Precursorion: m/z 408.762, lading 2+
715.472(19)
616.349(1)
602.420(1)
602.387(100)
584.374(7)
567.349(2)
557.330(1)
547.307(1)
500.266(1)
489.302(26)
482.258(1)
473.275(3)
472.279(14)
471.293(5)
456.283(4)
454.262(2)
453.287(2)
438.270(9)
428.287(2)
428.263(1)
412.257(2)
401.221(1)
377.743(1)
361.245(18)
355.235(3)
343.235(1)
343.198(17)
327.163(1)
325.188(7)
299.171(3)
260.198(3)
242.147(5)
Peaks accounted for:
260.198: y2 +IK
361.245: y3 +T
489.302: y4 +Q
602.387: y5 +I
715.472: y6 +I
456.283: b4
557.330: b5 +T
343.235: y3-H2O
471.293: y4-H2O
472.279: y4-NH3
584.374: y5-H2O
438.270: b4-H2O
428.287: a4
325.188: internal IQT-H2O
343.198: internal IQT
355.235: internal IIQ
Proposed peptide: TIIQTIK
Assignment confidence: 99%
Elemental formula: C37H69N9O11 | Monoisotopic mass: 815.5117 Da | Backbone bonds with an ion: 5 of 6 | Neutral mass: 815.509 Da

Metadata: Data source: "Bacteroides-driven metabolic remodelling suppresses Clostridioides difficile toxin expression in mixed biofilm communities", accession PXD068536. The sample comes from Phocaeicola dorei CL02T00C15. Recorded for this sample: strain: CL02T00C15; medium: SAB+ broth. Digestion: trypsin. MS/MS acquired on timsTOF Pro.